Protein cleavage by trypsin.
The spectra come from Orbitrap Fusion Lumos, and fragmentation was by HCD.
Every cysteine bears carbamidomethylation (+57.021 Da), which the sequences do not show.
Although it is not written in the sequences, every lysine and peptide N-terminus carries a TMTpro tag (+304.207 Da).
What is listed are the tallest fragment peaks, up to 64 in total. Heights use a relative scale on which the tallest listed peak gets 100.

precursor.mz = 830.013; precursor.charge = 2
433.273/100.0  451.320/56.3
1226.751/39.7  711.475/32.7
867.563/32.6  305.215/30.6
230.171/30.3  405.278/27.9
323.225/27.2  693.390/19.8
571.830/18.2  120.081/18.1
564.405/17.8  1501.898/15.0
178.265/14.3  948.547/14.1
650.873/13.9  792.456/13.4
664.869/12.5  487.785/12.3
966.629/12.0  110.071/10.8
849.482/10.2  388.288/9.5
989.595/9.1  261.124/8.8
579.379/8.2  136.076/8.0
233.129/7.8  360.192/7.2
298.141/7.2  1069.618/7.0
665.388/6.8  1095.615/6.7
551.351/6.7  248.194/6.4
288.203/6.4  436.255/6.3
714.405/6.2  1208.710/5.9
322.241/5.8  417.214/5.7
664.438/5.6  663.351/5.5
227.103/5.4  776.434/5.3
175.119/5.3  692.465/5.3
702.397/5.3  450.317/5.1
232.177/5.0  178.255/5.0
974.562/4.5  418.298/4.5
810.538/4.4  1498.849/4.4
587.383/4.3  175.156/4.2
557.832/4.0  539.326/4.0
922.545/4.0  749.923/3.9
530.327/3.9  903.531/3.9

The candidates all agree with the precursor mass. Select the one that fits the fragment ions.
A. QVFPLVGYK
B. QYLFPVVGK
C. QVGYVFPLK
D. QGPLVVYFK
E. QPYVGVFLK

E fits best. The number of matched b and y ions is 4 for A, 4 for B, 6 for C, 4 for D and 15 for E.

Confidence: 99%
Annotated peaks: 451.320 y1, 564.405 y2, 711.475 y3, 810.538 y4, 867.563 y5, 966.629 y6, 1226.751 y8, 433.273 b1, 530.327 b2, 693.390 b3, 792.456 b4, 849.482 b5, 948.547 b6, 1095.615 b7, 1208.710 b8, 405.278 a1, 665.388 a3, 233.129 int(PY-CO), 261.124 int(PY), 360.192 int(PYV), 417.214 int(PYVG), 663.351 int(PYVGVF), 120.081 imm F, 136.076 imm Y, 305.215 whole tag